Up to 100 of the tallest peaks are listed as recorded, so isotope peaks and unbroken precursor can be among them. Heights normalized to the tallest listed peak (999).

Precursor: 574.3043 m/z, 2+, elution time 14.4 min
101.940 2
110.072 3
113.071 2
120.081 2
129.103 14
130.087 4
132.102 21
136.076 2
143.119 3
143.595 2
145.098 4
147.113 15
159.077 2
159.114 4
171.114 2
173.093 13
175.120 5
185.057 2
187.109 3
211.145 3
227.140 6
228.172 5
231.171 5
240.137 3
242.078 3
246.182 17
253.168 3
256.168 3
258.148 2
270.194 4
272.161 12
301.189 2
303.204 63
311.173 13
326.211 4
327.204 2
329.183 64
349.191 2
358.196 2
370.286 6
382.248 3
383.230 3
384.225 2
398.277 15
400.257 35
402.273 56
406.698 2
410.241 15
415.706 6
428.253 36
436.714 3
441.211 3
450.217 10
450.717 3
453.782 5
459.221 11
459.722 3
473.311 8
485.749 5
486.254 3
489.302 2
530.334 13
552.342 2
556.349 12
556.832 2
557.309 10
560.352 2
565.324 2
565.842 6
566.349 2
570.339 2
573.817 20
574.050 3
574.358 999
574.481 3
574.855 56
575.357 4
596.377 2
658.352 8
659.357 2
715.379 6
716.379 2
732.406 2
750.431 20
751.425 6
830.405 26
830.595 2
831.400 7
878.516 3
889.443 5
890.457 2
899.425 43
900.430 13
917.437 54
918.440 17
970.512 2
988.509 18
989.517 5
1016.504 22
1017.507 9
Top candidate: IRTGETGDSVI
Confidence: 99%
Next best: none found
Modified residues: none; Theoretical neutral mass: 1146.5881 Da; Mass error: +5.2 ppm; Backbone bonds with an ion: 7 of 10; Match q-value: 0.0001; Source protein: Nitrogen regulatory protein P-II (DEACI_2355, A0A8S0W3H4); Residues: 102-112; Species: Acididesulfobacillus acetoxydans; Observed mass: 1146.594 Da
Assignments:
| m/z | ion |
|---|---|
| 132.102 | y1 |
| 231.171 | y2 |
| 253.168 | b2-NH3 |
| 270.194 | b2 |
| 349.191 | b7-H2O 2+ |
| 358.196 | b7 2+ |
| 406.698 | b8-H2O 2+ |
| 415.706 | b8 2+ |
| 450.217 | b9-H2O 2+ |
| 450.717 | b9-H2O 2+ isotope |
| 459.221 | b9 2+ |
| 459.722 | b9 2+ isotope |
| 557.309 | b5 |
| 658.352 | b6 |
| 659.357 | b6 isotope |
| 715.379 | b7 |
| 716.379 | b7 isotope |
| 830.405 | b8 |
| 889.443 | a9 |
| 899.425 | b9-H2O |
| 900.430 | b9-H2O isotope |
| 917.437 | b9 |
| 918.440 | b9 isotope |
| 988.509 | a10 |
| 989.517 | a10 isotope |
| 1016.504 | b10 |
| 1017.507 | b10 isotope |

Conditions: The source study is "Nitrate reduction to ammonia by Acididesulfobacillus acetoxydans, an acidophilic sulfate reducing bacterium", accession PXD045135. Species: Acididesulfobacillus acetoxydans. The sample: strain: DSM 29876; material: cells; medium: anoxic basal medium with glycerol and yeast extract; time: mid-exponential phase; treatment: sulfate as electron acceptor (20 mM sulfate). Peptides were produced with trypsin as the protease. Instrument and fragmentation method: Orbitrap Exploris 480, HCD.